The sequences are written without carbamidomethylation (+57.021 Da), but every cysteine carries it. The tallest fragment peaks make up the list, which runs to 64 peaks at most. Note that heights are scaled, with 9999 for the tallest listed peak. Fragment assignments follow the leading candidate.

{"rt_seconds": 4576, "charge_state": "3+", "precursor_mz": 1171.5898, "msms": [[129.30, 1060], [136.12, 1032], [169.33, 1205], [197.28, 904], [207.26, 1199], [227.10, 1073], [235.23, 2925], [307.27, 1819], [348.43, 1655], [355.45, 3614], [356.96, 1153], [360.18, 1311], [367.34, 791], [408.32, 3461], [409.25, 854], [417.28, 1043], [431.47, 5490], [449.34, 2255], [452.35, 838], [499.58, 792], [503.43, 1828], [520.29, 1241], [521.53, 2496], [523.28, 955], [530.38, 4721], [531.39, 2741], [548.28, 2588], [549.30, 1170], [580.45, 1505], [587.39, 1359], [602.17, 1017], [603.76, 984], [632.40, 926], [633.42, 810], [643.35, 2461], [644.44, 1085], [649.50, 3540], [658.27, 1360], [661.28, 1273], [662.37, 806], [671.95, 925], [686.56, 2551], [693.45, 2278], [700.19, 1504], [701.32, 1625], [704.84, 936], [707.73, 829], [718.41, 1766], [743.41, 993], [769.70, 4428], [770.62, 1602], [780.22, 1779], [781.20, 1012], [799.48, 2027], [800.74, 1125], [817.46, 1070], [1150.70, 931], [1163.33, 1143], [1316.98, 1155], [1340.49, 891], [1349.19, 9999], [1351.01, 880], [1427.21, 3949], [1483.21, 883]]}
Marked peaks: 129.30 [y1-18] | 136.12 [imm Y] | 207.26 [a2] | 235.23 [b2] | 307.27 [y2] | 348.43 [b3] | 408.32 [y3] | 409.25 [y3 M+1] | 431.47 [b4-18] | 449.34 [b4] | 503.43 [y4-18] | 521.53 [y4] | 530.38 [b5-18] | 548.28 [b5] | 549.30 [b5 M+1] | 632.40 [y5-17] | 649.50 [y5] | 718.41 [b7] | 769.70 [y13(2+)] | 817.46 [b8] | 1150.70 [b22-18(2+)] | 1483.21 [y27(2+)]
Possible identities:
  AYLTVLGVPEKPQISGFSSPVM(+15.99)EGDLMQLTCK isolated at M+1 0.80
Neutral mass: 3511.748 Da (M+1 peak)

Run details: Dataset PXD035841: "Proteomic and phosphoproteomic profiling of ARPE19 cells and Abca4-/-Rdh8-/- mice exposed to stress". The study covers Homo sapiens and Mus musculus. Conditions of this sample: genotype: Abca4-/-Rdh8-/- double knockout; material: retina. Enzyme: trypsin. Acquisition: HCD on Orbitrap Fusion Lumos. Low-resolution MS/MS; allow 0.5 m/z on fragment masses.